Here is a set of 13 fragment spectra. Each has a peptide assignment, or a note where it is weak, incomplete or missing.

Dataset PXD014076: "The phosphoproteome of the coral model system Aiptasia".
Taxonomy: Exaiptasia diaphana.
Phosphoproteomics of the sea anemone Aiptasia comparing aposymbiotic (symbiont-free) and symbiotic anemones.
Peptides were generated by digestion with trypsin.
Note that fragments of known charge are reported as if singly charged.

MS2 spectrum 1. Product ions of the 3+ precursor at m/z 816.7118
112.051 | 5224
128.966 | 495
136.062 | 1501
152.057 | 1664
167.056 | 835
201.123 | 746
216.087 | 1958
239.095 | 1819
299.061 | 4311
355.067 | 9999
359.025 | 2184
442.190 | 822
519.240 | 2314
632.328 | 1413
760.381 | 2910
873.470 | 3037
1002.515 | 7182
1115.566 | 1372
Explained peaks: 519.240 y4 | 632.328 y5 +L | 760.381 y6 +Q | 873.470 y7 +I | 1002.515 y8 +E
ID: DDLDNM(+15.99)QSNLGNIEIQLDQEK, 0.90
Mods: oxidation on M6; Precursor mass error: +0.6 ppm; Share of listed intensity explained: 34%; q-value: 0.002; Source protein: Uncharacterized protein (A0A913XQA7)

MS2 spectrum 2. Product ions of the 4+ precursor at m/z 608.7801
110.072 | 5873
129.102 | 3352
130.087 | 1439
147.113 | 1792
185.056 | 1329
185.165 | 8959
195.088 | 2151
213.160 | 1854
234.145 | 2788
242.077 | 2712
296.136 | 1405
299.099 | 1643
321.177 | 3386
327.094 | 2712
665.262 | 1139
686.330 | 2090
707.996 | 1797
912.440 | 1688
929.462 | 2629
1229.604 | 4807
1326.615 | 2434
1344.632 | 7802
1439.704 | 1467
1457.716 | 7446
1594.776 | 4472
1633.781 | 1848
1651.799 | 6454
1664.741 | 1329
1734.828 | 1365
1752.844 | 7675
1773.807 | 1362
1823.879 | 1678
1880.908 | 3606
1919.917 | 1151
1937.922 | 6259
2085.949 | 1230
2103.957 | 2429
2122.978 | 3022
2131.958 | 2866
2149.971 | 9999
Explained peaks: 147.113 y1 +K | 234.145 y2 +S | 321.177 y3 +S | 686.330 y6 +PMH | 929.462 y8 +SR | 1229.604 y11 +NSV | 1344.632 y12 +D | 1457.716 y13 +I | 1594.776 y14 +H | 1651.799 y15 +G | 1752.844 y16 +T | 1823.879 y17 +A | 912.440 y17 2+ | 1880.908 y18 +G | 1937.922 y19 +G | 213.160 b2 +VL | 129.102 y1-H2O | 130.087 y1-NH3 | 1326.615 y12-H2O | 1439.704 y13-H2O | 1633.781 y15-H2O | 1734.828 y16-H2O | 1919.917 y19-H2O | 185.165 a2 | 195.088 int(GH) | 296.136 int(TGH) | 110.072 imm(H)
ID: VLS(+79.97)DGGATGHIDNSVSRPMHSSK, 0.85 / VLSDGGAT(+79.97)GHIDNSVSRPMHSSK, 0.10
Mods: phosphorylation on S3; Precursor mass error: -1.6 ppm; Share of listed intensity explained: 74%; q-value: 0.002; Source protein: Uncharacterized protein (A0A913WR38)

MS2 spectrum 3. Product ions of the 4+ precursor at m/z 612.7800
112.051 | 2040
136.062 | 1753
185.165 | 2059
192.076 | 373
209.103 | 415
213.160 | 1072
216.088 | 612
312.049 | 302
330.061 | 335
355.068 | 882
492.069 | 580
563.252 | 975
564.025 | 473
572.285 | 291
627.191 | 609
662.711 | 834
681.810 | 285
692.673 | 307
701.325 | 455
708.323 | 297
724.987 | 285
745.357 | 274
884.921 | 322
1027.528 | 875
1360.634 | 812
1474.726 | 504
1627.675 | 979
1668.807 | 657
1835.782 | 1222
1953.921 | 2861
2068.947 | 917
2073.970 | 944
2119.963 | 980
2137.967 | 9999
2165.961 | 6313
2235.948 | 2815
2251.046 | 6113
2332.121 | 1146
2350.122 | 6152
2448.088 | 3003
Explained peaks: 1360.634 y12 | 884.921 y16 2+ | 1953.921 y19 +GGA | 2068.947 y20 +D | 2235.948 y21 +S(+79.97) | 213.160 b2 +VL | 2137.967 y21-H3PO4 | 2251.046 y22-H3PO4 | 185.165 a2 | 2448.088 prec
ID: VLS(+79.97)DGGATGHIDNSVSRPM(+15.99)HSSK, 0.75

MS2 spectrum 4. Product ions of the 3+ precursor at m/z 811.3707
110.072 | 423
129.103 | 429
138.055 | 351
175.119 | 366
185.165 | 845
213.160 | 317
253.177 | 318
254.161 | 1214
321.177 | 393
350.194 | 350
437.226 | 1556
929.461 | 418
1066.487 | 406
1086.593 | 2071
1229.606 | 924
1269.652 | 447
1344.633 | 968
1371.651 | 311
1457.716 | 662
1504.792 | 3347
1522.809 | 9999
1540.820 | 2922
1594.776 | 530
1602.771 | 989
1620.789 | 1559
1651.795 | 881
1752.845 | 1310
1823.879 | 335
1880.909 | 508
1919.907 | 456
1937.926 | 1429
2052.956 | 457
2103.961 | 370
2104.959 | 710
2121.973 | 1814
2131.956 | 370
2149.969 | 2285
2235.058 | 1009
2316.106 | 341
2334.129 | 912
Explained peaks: 321.177 y3 +SSK | 929.461 y8 | 1229.606 y11 +NSV | 1344.633 y12 +D | 1457.716 y13 +I | 1594.776 y14 +H | 1651.795 y15 +G | 1752.845 y16 +T | 1823.879 y17 +A | 1880.909 y18 +G | 1937.926 y19 +G | 2052.956 y20 +D | 213.160 b2 +VL | 129.103 y1-H2O | 1919.907 y19-H2O | 2121.973 y21-H3PO4 | 2235.058 y22-H3PO4 | 185.165 a2 | 110.072 imm(H)
ID: VLS(+79.97)DGGATGHIDNSVSRPMHSSK, 0.99
Mods: phosphorylation on S3; Precursor mass error: -2.0 ppm; Share of listed intensity explained: 31%; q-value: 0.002; Source protein: Uncharacterized protein (A0A913WR38)

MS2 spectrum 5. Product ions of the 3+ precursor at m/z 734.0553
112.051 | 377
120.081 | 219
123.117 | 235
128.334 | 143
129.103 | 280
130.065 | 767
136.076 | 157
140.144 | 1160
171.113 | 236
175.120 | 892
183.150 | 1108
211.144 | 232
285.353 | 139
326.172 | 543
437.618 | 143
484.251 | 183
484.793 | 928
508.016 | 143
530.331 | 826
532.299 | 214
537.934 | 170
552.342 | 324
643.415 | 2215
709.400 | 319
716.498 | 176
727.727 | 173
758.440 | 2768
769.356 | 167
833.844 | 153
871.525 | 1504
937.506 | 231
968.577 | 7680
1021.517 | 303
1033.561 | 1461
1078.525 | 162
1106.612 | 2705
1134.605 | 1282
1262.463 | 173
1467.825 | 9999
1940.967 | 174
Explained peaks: 175.120 y1 +R | 530.331 y4 +LIE | 643.415 y5 +L | 758.440 y6 +D | 871.525 y7 +L | 968.577 y8 +P | 484.793 y8 2+ | 484.251 b4 | 709.400 b6 +PK | 1021.517 b9-H3PO4 | 1134.605 b10-H3PO4 | 171.113 a2 | 183.150 int(LP-CO) | 211.144 int(LP) | 326.172 int(PLD) | 552.342 int(PLDLL)
ID: TPERPKS(+79.97)WGLPLDLLIER, 0.99
Mods: phosphorylation on S7; Precursor mass error: -0.6 ppm; Share of listed intensity explained: 52%; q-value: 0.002; Source protein: Uncharacterized protein (A0A913WV93)

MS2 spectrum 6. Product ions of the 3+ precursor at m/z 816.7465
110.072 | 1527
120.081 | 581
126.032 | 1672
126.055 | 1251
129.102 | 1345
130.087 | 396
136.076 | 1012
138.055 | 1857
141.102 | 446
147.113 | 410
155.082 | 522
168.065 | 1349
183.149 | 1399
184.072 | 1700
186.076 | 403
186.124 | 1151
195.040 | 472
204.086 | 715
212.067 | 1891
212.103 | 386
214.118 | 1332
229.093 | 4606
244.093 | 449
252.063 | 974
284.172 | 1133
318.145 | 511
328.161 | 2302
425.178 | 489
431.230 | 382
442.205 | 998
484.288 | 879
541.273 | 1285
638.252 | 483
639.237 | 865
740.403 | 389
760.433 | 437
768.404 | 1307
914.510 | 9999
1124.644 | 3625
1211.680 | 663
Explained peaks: 147.113 y1 +K | 284.172 y2 +H | 484.288 y4 +SL | 760.433 y6 +YL | 914.510 y8 +PG | 1124.644 y10 +PI | 1211.680 y11 +S | 229.093 b2 +NN | 328.161 b3 +V | 442.205 b4 +N | 541.273 b5 +V | 129.102 y1-H2O | 130.087 y1-NH3 | 212.067 b2-NH3 | 425.178 b4-NH3 | 155.082 int(PG) | 186.124 int(NV-CO) | 212.103 int(PN) | 214.118 int(NV) | 244.093 int(NE) | 318.145 int(PGY) | 431.230 int(IPGY) | 110.072 imm(H) | 136.076 imm(Y)
ID: NNVNVQPNENNSPIPGYLSLHK, 0.99
Mods: none; Precursor mass error: -0.7 ppm; Share of listed intensity explained: 70%; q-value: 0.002

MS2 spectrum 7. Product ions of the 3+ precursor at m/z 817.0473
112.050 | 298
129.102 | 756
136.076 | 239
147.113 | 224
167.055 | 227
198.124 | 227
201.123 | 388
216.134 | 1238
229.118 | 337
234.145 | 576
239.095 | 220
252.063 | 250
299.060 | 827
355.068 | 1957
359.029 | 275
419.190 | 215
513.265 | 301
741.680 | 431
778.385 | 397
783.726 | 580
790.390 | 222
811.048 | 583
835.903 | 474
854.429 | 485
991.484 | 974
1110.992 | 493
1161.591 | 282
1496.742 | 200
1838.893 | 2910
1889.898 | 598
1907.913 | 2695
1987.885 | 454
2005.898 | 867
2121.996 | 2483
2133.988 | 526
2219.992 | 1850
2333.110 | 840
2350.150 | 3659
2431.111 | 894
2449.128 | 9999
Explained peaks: 147.113 y1 +K | 234.145 y2 +S | 854.429 y7 | 991.484 y8 +H | 1161.591 y10 +GL | 1496.742 y13 +TSF | 835.903 y15 2+ +SS | 1838.893 y17 +PA | 2005.898 y18 +S(+79.97) | 2133.988 y19 +K | 229.118 b2 +DI | 129.102 y1-H2O | 216.134 y2-H2O | 1907.913 y18-H3PO4 | 1987.885 y18-H2O | 513.265 b5-H3PO4 | 201.123 a2 | 811.048 prec-H2O 3+ | 2449.128 prec | 136.076 imm(Y)
ID: DISKS(+79.97)PASSTSFGLHTDQYLSK, 0.80 / DIS(+79.97)KSPASSTSFGLHTDQYLSK, 0.15
Source protein: SWI/SNF complex subunit SMARCC2 (A0A913YAN3)

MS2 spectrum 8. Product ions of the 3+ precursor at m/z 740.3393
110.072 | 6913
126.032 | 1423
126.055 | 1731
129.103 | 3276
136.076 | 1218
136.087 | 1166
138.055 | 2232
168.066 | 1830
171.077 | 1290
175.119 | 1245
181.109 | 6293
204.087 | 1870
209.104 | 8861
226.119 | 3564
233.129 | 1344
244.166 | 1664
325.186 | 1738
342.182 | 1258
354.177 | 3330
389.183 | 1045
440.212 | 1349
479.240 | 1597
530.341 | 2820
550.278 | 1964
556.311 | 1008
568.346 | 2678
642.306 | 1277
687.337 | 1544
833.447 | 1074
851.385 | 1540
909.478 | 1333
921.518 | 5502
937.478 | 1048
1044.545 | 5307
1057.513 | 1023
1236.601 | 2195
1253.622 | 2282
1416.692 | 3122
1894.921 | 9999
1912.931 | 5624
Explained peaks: 175.119 y1 +R | 530.341 y4 +KLN | 833.447 y7 +STD | 1044.545 y9 +PN | 209.104 b2 +HA | 550.278 b5 +PPF | 687.337 b6 +H | 1912.931 y17-H3PO4 | 181.109 a2 | 342.182 int(PPF) | 479.240 int(PPFH) | 642.306 int(PPFHY) | 110.072 imm(H) | 136.076 imm(Y)
ID: HAPPFHYS(+79.97)SAPNSTDKLNR, 0.35 / HAPPFHYSS(+79.97)APNSTDKLNR, 0.30 / HAPPFHY(+79.97)SSAPNSTDKLNR, 0.25

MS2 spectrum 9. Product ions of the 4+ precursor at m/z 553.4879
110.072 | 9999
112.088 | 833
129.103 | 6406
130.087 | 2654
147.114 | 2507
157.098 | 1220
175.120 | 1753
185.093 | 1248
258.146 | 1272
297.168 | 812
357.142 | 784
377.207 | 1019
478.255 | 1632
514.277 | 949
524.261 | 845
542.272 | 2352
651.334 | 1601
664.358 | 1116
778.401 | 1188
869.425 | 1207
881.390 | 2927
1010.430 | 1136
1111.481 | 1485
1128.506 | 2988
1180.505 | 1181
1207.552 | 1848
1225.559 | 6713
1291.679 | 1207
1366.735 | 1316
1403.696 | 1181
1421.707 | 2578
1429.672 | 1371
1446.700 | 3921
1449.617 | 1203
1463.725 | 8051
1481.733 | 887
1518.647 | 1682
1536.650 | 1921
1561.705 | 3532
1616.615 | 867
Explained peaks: 147.114 y1 +K | 377.207 y3 +TE | 478.255 y4 +T | 664.358 y6 +SV | 778.401 y7 +N | 129.103 y1-H2O | 130.087 y1-NH3 | 258.146 y2-H2O | 297.168 b3-H3PO4 | 542.272 b6-H3PO4 | 881.390 b9-H3PO4 | 1010.430 b10-H3PO4 | 1111.481 b11-H3PO4 | 1449.617 b14-H3PO4 | 1536.650 b15-H3PO4 | 1616.615 b15-H2O | 110.072 imm(H) | 112.088 imm(R-NH3)
ID: RAS(+79.97)TGSHSDETSHNSVTTEK, 0.45 / RASTGS(+79.97)HSDETSHNSVTTEK, 0.30 / RAST(+79.97)GSHSDETSHNSVTTEK, 0.10 / RASTGSHS(+79.97)DETSHNSVTTEK, 0.10
Source protein: Rho GTPase-activating protein 32-like (A0A913Y6I9)

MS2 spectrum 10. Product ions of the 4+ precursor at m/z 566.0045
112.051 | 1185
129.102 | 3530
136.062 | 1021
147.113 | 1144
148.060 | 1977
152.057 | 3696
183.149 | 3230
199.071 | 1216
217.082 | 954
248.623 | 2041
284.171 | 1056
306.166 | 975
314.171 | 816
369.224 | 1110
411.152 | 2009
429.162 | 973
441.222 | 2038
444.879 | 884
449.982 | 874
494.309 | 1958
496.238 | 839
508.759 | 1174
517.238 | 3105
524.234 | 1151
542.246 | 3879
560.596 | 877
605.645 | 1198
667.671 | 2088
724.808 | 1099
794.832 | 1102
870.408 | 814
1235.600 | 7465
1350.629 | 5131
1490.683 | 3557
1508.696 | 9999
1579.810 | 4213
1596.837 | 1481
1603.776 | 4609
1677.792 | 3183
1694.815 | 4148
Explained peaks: 147.113 y1 +K | 284.171 y2 +H | 494.309 y4 +PL | 724.808 y13 2+ | 217.082 b2 +ES | 429.162 b4 +DP | 542.246 b5 +I | 129.102 y1-H2O | 1235.600 y12-H3PO4 | 1350.629 y13-H3PO4 | 1508.696 y15-H3PO4 | 794.832 y15-H2O 2+ | 199.071 b2-H2O | 411.152 b4-H2O | 524.234 b5-H2O
ID: ESDPILGTDGS(+79.97)GDDEKAPLHK, 0.85
Mods: phosphorylation on S11; Precursor mass error: -0.3 ppm; Share of listed intensity explained: 45%; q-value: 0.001; Source protein: Sodium/calcium exchanger membrane region domain-containing protein (A0A913XSM6)

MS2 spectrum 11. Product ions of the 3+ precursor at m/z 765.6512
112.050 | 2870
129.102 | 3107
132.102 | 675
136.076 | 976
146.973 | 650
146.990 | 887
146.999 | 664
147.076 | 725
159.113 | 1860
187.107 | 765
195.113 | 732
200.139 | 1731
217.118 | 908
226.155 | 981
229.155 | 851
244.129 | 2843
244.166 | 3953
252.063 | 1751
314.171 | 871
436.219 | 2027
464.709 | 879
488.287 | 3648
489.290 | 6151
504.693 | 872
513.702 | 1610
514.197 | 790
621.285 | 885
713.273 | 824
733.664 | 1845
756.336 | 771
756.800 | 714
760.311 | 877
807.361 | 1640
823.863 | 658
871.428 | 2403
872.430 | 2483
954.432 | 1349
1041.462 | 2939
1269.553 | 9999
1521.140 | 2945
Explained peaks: 621.285 y5 | 807.361 y6 +W | 954.432 y7 +F | 1041.462 y8 +S | 1269.553 y10 +PM | 513.702 b8 2+ | 464.709 b8-H3PO4 2+ | 504.693 b8-H2O 2+
ID: RSS(+79.97)DDQKEPMSFWSETER, 0.45 / RS(+79.97)SDDQKEPMSFWSETER, 0.45
Source protein: Suppressor of forked domain-containing protein (A0A913XHF7)

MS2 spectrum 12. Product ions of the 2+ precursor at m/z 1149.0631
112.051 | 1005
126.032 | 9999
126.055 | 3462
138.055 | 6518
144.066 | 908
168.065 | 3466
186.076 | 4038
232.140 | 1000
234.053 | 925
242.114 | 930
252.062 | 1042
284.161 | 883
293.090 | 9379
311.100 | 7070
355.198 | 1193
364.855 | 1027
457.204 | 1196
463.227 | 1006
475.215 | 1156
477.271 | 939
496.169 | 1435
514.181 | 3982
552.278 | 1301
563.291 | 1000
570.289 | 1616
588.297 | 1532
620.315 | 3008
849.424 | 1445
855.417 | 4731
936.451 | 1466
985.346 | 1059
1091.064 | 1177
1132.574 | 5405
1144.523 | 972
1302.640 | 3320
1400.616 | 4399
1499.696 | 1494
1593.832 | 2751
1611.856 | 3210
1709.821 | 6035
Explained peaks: 232.140 y2 +GR | 563.291 y5 +PSF | 620.315 y6 +G | 849.424 y8 +TQ | 936.451 y9 +S | 1132.574 y11 +PV | 1400.616 y13 +TS(+79.97) | 1499.696 y14 +V | 1709.821 y16 +PI | 855.417 y16 2+ | 588.297 b6 | 1302.640 y13-H3PO4 | 1611.856 y16-H3PO4 | 284.161 b3-H2O | 355.198 b4-H2O | 570.289 b6-H2O | 242.114 int(GPS)
ID: ISTASQPIVTS(+79.97)PVSTQGPSFGR, 0.85 / ISTASQPIVT(+79.97)SPVSTQGPSFGR, 0.05
Mods: phosphorylation on S11; Precursor mass error: +0.7 ppm; Share of listed intensity explained: 39%; Source protein: HSF-type DNA-binding domain-containing protein (A0A913XZ10)

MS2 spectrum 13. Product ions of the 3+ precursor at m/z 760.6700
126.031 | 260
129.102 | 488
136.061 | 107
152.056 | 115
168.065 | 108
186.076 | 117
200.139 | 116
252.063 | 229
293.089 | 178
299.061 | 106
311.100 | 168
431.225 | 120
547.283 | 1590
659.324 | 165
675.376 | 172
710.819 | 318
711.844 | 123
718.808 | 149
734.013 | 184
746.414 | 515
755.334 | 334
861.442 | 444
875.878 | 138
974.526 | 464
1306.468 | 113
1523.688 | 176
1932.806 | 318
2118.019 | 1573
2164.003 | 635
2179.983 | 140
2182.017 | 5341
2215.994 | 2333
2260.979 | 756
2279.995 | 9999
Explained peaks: 547.283 y5 | 675.376 y6 +K | 746.414 y7 +A | 861.442 y8 +D | 431.225 y8 2+ | 974.526 y9 +L | 1523.688 y14 | 1306.468 b11 | 659.324 b6-H3PO4 | 718.808 b13-H3PO4 2+ | 2279.995 prec
ID: FASRQS(+79.97)GM(+15.99)ESELDAKPTSSR, 0.40 / FAS(+79.97)RQSGM(+15.99)ESELDAKPTSSR, 0.40 / FASRQSGM(+15.99)ES(+79.97)ELDAKPTSSR, 0.10
Source protein: Phosphatidic acid phosphatase type 2/haloperoxidase domain-containing protein (A0A913WYZ8)